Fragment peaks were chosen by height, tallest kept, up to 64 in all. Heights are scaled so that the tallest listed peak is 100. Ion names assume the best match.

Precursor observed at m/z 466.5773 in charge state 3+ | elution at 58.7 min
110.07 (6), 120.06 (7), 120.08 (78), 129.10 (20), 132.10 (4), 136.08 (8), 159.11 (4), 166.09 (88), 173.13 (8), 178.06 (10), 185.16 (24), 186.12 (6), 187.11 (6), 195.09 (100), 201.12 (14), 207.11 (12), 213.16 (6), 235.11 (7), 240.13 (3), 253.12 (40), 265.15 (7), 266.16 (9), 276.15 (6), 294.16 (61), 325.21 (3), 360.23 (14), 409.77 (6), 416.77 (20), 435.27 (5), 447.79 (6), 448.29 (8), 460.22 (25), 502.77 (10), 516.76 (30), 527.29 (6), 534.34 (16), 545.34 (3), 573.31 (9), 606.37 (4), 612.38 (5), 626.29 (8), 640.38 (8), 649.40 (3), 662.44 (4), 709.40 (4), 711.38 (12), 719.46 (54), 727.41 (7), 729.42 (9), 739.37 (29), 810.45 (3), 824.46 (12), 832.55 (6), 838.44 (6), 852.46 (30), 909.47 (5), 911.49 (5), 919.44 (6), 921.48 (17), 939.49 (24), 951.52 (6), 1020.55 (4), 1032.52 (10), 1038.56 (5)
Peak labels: y1 +F (166.09); y2 +S (253.12); b2 +GH (195.09); b3 +V (294.16); b8 (919.44); b8++ (460.22); b9 +I (1032.52); b9++ (516.76); b10++ +I (573.31); y2-H2O (235.11); b3-H2O (276.15); a3 (266.16); internal IS-CO (173.13); internal IS (201.12); internal QREI (527.29); internal PDQRE (626.29); internal PDQREI (739.37); immonium H (110.07); immonium F (120.08)
Peptide candidates:
1. GHVPDQREIISF	99%
Formula: C62H96N18O19
Precursor error: +0.1 ppm
Intensity explained: 55%
From protein: Phosphoenolpyruvate carboxykinase [GTP], mitochondrial (PCK2, Q16822)
Position in protein: 238-249
Neutral mass: 1396.710 Da
Order not fixed by the main ion series: G1-H2, P4-E8
Further peaks fit a co-eluting peptide: VLGKVFRL/2 at m/z 466.31, with y1 (132.10); b2 (213.16); y3 (435.27); y4 (534.34); y5 (662.44); y6 (719.46)

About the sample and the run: Source organism: Homo sapiens. Recorded for this sample: extract: HLA-I bound peptides (immunoprecipitation). Was there a digestion step? No, the peptides were measured without protease treatment. Spectra were acquired by HCD fragmentation; the instrument was Orbitrap Fusion Lumos.